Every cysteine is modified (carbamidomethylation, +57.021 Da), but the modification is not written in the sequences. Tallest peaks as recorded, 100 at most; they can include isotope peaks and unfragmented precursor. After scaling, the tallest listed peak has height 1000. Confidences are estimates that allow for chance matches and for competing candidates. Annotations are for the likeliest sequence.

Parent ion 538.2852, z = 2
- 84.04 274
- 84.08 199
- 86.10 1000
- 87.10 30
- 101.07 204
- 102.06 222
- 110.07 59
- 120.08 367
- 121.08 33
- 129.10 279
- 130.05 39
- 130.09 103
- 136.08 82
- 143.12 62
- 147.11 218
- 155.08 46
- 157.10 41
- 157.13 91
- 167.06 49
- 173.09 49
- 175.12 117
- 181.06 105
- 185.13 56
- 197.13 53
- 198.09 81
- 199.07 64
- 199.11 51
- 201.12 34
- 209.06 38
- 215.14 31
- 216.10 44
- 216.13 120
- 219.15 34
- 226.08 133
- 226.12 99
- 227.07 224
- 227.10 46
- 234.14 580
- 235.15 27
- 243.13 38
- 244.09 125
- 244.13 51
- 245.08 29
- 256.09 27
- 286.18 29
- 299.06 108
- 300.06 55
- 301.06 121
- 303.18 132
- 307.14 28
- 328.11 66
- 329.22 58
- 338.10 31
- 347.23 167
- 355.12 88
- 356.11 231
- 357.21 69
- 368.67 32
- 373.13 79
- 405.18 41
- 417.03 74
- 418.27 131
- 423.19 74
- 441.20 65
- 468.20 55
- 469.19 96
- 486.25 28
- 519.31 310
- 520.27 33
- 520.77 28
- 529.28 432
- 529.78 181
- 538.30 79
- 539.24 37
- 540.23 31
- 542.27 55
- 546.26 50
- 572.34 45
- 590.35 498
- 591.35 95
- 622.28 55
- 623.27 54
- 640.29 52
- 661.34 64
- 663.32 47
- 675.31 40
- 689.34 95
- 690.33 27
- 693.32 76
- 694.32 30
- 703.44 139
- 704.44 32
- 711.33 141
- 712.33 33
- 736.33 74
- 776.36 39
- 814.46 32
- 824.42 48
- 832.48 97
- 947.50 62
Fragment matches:
| m/z | ion |
|---|---|
| 84.04 | immonium E-H2O |
| 84.08 | immonium K-NH3 |
| 86.10 | immonium L/I |
| 87.10 | immonium L/I isotope |
| 101.07 | a1+ |
| 102.06 | immonium E |
| 129.10 | y1-H2O+ |
| 130.09 | y1-NH3+ |
| 147.11 | y1+ |
| 155.08 | internal AT-H2O |
| 157.13 | internal LA-CO |
| 173.09 | internal AT |
| 185.13 | internal LA |
| 201.12 | internal IS |
| 215.14 | internal EL-CO |
| 216.10 | a2+ |
| 216.13 | y2-H2O+ |
| 226.08 | b2-H2O+ |
| 226.12 | internal ATA-H2O |
| 227.07 | b2-NH3+ |
| 234.14 | y2+ |
| 235.15 | y2+ isotope |
| 243.13 | internal EL |
| 244.09 | b2+ |
| 244.13 | internal ATA |
| 245.08 | internal DE |
| 286.18 | internal LAT |
| 329.22 | y3-H2O+ |
| 347.23 | y3+ |
| 355.12 | b3-H2O+ |
| 356.11 | b3-NH3+ |
| 357.21 | internal LATA |
| 373.13 | b3+ |
| 418.27 | y4+ |
| 469.19 | b4-NH3+ |
| 519.31 | y5+ |
| 529.28 | precursor-H2O++ |
| 529.78 | precursor-H2O++ isotope |
| 540.23 | b5-NH3+ |
| 572.34 | y6-H2O+ |
| 590.35 | y6+ |
| 591.35 | y6+ isotope |
| 640.29 | b6-H2O+ |
| 711.33 | b7-H2O+ |
| 712.33 | b7-H2O+ isotope |
| 814.46 | y8-H2O+ |
| 824.42 | b8-H2O+ |
| 832.48 | y8+ |
| 947.50 | y9+ |
Peptide call: QDELATAISK, very strong, 99%
Calculated mass: 1074.5557 Da
Precursor mass error: +0.1 ppm
Explained intensity: 69%
Backbone bonds with an ion: 9 of 9
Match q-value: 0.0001

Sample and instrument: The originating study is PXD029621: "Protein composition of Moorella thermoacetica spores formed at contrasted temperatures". This one is from Moorella thermoacetica ATCC 39073. Sample details: strain: ATCC 39073; material: spores; treatment: sporulation at 55 °C; medium: meat liver agar; extract: total spore protein extract. Proteolytic enzyme: trypsin. Acquisition: HCD on Exactive Plus.